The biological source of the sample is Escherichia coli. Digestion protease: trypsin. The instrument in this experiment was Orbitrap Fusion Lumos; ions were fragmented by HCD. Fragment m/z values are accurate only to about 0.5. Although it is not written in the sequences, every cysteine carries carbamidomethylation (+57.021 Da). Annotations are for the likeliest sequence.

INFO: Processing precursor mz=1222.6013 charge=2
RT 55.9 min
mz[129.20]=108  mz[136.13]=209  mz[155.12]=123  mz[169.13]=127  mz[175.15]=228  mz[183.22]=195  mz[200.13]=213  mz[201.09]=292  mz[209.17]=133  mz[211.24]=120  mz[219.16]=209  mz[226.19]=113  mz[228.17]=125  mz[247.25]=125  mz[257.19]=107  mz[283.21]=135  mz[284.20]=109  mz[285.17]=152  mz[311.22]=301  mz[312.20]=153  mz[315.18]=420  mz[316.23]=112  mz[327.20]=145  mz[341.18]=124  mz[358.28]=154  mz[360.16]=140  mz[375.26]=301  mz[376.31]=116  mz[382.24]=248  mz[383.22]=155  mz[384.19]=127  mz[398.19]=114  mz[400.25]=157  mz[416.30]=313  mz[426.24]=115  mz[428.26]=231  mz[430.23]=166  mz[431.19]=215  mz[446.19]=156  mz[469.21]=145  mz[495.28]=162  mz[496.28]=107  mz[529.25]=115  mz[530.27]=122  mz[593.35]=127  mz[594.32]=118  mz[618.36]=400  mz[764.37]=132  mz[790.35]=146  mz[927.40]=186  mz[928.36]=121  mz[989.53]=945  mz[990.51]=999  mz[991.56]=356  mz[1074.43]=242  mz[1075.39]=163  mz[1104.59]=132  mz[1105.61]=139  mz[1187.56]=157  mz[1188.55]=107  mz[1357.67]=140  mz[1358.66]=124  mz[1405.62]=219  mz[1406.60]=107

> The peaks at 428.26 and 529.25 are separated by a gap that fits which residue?
It works out to 100.99, which fits threonine (T) (residue mass 101.05).

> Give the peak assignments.
m/z 175.15: y1 +R
m/z 416.30: y3 +QL
m/z 618.36: y5 +SD
m/z 790.35: y7 +GD
m/z 927.40: y8 +H
m/z 1074.43: y9 +F
m/z 1187.56: y10 +I
m/z 1357.67: y12 +AV
m/z 201.09: b2 +AE
m/z 315.18: b3 +N
m/z 428.26: b4 +I
m/z 529.25: b5 +T
m/z 398.19: y3-H2O
m/z 400.25: a4
m/z 928.36: y8 isotope
m/z 1075.39: y9 isotope
m/z 1188.55: y10 isotope
m/z 1358.66: y12 isotope

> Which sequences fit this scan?
AENITAQPFDAVIFHGDSDQLR, probability 99%